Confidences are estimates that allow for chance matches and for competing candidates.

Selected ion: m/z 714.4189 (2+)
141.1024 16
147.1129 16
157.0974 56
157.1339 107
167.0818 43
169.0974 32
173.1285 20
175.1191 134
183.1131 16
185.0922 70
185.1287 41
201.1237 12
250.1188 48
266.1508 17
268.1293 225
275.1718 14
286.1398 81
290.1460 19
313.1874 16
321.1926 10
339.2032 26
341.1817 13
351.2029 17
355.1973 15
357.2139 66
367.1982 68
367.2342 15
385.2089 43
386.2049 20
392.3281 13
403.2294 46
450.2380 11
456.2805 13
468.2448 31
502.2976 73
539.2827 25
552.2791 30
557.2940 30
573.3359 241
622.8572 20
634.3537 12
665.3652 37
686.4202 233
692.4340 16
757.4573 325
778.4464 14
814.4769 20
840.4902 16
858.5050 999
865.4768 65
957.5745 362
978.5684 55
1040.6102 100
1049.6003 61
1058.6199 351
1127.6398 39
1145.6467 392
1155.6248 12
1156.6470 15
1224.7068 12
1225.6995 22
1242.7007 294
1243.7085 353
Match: IAPPALSIIYNGAK (prob. 0.90)
Modifications: none
Calculated monoisotopic mass: 1426.8184 Da
Precursor mass error: +3.4 ppm
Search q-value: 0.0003
From protein: Protein-export membrane protein SecF (secF, A0A0B7GZZ2)
Observed mass: 1426.823 Da
Order not shown by the fragments: I1-A2, Y10-N11, G12-A13
Fragment assignments: y1 (147.1129), y3 (275.1718), y5 (552.2791), y6 (665.3652), y7 (778.4464), y8 (865.4768), y9 (978.5684), y10 (1049.6003), y12 (1243.7085), b2 (185.1287), y2-NH3 (201.1237), y12-H2O (1225.6995), a2 (157.1339)
Another precursor seems to contribute: ALPSTVTAIAVLDR, charge 2, m/z 713.92; its peaks: y1 (175.1191), y2 (290.1460), y3 (403.2294), y4 (502.2976), y5 (573.3359), y6 (686.4202), y7 (757.4573), y8 (858.5050), y9 (957.5745), y10 (1058.6199), y11 (1145.6467), y12 (1242.7007)

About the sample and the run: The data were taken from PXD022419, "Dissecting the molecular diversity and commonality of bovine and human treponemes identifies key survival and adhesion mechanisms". Conditions of this sample: organism: Treponema phagedenis; material: cell pellet. Protein cleavage by trypsin. For these measurements the instrument was Q Exactive.